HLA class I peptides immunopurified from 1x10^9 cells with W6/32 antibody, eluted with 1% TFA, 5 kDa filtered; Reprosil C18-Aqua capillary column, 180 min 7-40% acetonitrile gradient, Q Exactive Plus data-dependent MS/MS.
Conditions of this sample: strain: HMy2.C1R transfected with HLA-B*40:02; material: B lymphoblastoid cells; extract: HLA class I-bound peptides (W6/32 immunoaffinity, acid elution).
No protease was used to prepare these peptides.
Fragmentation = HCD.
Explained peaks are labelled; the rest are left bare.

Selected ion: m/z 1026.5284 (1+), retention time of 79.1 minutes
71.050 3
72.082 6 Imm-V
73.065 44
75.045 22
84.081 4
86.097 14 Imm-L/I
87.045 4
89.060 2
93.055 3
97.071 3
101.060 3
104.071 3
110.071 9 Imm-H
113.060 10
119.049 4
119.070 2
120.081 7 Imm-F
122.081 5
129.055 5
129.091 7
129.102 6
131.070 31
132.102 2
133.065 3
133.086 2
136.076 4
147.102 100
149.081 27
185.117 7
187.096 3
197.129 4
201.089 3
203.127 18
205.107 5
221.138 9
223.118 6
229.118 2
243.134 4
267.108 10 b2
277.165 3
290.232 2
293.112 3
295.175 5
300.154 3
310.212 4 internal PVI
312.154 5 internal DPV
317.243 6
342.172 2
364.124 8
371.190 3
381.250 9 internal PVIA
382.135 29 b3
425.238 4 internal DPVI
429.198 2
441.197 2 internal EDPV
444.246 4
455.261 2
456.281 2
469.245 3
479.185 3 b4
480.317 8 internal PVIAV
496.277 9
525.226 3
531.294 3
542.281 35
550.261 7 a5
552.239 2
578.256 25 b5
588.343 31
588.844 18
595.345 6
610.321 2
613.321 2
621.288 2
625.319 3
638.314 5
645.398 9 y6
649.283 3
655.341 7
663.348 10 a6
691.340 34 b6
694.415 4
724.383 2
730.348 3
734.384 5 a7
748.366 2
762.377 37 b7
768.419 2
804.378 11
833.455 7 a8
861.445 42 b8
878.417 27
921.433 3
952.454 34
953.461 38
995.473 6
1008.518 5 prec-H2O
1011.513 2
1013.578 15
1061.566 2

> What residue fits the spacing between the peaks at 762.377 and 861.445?
Peak-to-peak difference 99.068; matches valine (V), residue mass 99.068.

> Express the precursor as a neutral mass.
1025.521 Da; that is (m/z − 1.00728) times 1.

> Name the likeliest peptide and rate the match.
HEDPVIAVF (0.99)

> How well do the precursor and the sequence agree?
A theoretical m/z of 1026.5255 puts the error at +2.9 ppm.